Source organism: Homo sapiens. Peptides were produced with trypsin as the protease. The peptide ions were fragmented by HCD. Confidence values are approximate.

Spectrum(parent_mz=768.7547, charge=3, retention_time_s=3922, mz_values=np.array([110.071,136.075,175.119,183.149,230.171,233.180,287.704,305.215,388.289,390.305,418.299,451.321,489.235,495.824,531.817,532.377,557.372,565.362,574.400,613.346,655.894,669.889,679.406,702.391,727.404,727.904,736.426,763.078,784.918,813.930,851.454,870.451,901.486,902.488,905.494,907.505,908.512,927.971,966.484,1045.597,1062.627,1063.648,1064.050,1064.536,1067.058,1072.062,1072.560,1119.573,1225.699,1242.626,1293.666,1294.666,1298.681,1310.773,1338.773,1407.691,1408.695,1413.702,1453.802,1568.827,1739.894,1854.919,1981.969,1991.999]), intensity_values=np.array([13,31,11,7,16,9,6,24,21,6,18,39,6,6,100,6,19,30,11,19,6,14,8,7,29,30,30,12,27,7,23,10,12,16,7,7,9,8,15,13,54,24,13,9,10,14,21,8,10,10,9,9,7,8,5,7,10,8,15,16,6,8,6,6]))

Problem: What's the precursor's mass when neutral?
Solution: Multiplying (m/z − 1.00728) by 3 gives a neutral mass of 2303.242 Da.

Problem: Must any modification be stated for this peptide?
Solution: Yes, namely a TMTpro tag on the N-terminus, deamidation on N10 and a TMTpro tag on K14.

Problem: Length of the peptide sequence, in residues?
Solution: Residue count: 14.

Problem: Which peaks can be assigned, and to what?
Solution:
  451.321 y1
  565.362 y2
  679.406 y3
  736.426 y4
  851.454 y5
  966.484 y6
  1242.626 y8
  418.299 b1
  574.400 b2
  287.704 b2(2+)
  1062.627 b6
  531.817 b6(2+)
  1225.699 b7
  613.346 b7(2+)
  1338.773 b8
  669.889 b8(2+)
  1453.802 b9
  727.404 b9(2+)
  1568.827 b10
  784.918 b10(2+)
  1739.894 b12
  870.451 b12(2+)
  557.372 b2-NH3
  1045.597 b6-NH3
  390.305 a1
  1310.773 a8
  763.078 precursor-NH3(3+)
  489.235 int(PIYD)
  136.075 immonium Y
  305.215 intact tag
  727.904 b9(2+) isotope

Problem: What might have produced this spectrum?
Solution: [+304.2071]-LRPIYDYLDN[+0.9840]GNNK[+304.2071]
Confidence in the match: confident

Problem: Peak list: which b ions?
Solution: b1, b2, b6, b7, b8, b9, b10 and b12.

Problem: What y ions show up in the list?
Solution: y1, y2, y3, y4, y5, y6 and y8.

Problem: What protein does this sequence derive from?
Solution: N-alpha-acetyltransferase 25, NatB auxiliary subunit (NAA25, Q14CX7), residues 15 to 28.

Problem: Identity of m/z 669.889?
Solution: The peak at m/z 669.889 is the ion b8(2+), which here means the first 8 residues (LRPIYDYL), charge 2+.